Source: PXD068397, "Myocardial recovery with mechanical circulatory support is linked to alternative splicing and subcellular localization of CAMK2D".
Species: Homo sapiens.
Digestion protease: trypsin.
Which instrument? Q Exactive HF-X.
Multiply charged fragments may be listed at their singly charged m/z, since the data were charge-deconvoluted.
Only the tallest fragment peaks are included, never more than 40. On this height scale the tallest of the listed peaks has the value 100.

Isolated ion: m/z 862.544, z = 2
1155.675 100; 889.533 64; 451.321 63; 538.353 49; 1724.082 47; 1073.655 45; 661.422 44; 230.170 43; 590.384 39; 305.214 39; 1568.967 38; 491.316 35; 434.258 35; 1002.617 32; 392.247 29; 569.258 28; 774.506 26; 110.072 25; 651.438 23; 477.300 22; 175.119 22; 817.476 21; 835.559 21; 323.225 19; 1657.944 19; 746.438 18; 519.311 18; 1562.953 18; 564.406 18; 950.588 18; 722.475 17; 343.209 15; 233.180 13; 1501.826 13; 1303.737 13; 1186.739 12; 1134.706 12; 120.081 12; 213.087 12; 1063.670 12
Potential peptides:
1) (+304.21)-SVVALDLAISK(+304.21)	99%
Share of listed intensity explained: 54%
Backbone bonds with an ion: 10 of 10
Source protein: Nidogen-1 (NID1, P14543)
Location: 1172-1182
Specificity: one end was not made by the enzyme
Residues whose order the peaks leave open: none
Marked peaks: 305.214 (cleaved tag); 392.247 (b1); 451.321 (y1); 491.316 (b2); 538.353 (y2); 590.384 (b3); 651.438 (y3); 661.422 (b4); 722.475 (y4); 774.506 (b5); 835.559 (y5); 889.533 (b6); 950.588 (y6); 1002.617 (b7); 1063.670 (y7); 1073.655 (b8); 1134.706 (y8); 1186.739 (b9); 1724.082 (precursor)